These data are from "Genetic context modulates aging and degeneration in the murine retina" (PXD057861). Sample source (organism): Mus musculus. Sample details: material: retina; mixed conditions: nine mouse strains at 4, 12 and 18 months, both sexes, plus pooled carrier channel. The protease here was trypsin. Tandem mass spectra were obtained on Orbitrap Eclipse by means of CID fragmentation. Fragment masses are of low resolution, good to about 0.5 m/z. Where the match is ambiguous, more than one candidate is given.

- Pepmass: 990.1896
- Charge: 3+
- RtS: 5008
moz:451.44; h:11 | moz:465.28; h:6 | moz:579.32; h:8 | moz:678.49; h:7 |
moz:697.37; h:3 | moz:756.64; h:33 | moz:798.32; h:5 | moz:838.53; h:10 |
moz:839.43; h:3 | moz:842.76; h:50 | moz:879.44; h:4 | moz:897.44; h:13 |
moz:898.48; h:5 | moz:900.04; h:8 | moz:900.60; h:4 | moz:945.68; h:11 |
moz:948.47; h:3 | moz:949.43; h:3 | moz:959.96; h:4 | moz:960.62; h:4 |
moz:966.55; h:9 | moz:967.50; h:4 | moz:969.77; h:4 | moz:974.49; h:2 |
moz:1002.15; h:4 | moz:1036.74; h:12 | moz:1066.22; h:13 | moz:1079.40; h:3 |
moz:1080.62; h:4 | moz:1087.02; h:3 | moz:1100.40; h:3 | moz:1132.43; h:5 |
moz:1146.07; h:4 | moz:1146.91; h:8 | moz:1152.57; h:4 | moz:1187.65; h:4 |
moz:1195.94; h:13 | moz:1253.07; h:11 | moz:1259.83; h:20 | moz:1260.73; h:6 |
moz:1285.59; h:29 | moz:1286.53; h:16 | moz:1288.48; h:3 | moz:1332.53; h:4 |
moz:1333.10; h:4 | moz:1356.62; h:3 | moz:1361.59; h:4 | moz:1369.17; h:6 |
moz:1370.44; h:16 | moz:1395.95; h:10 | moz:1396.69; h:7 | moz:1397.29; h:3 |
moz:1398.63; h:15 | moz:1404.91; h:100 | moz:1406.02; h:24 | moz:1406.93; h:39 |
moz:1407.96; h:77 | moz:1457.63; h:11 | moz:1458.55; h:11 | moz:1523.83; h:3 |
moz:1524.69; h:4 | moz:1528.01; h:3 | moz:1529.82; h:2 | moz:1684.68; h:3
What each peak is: 451.44: y1 +K(tmtpro), 579.32: y2 +Q, 678.49: y3 +V, 838.53: y4 +C(cam), 966.55: y5 +Q, 756.64: y7^2 +K(tmtpro)L, 842.76: y9^2 +GD, 900.04: y10^2 +D, 1036.74: y12^2 +SW, 1253.07: y16^2, 465.28: b1 +(tmtpro)-C(cam), 697.37: b3 +MT, 798.32: b4 +T, 897.44: b5 +V, 1285.59: b8 +SWD, 1457.63: b10 +GD, 945.68: b11^2 +K(tmtpro), 1002.15: b12^2 +L, 1066.22: b13^2 +Q, 1146.07: b14^2 +C(cam), 1195.94: b15^2 +V, 1259.83: b16^2 +Q, 948.47: y5-18, 879.44: b5-18, 1152.57: b7-18, 839.43: y4 isotope, 898.48: b5 isotope, 967.50: y5 isotope, 1286.53: b8 isotope, 1458.55: b10 isotope
Possible identities:
#1 (tmtpro)-C(cam)MTTVSWDGDK(tmtpro)LQC(cam)VQK(tmtpro)	very strong
Modifications: a TMTpro tag on the N-terminus, carbamidomethylation on C1, a TMTpro tag on K11, carbamidomethylation on C14 and a TMTpro tag on K17 | Theoretical neutral mass: 2967.5438 Da | Precursor error: +1.1 ppm | Bond coverage: 13 of 16 | Protein: Retinol-binding protein 1 (Rbp1, Q00915) | Taxon: Mus musculus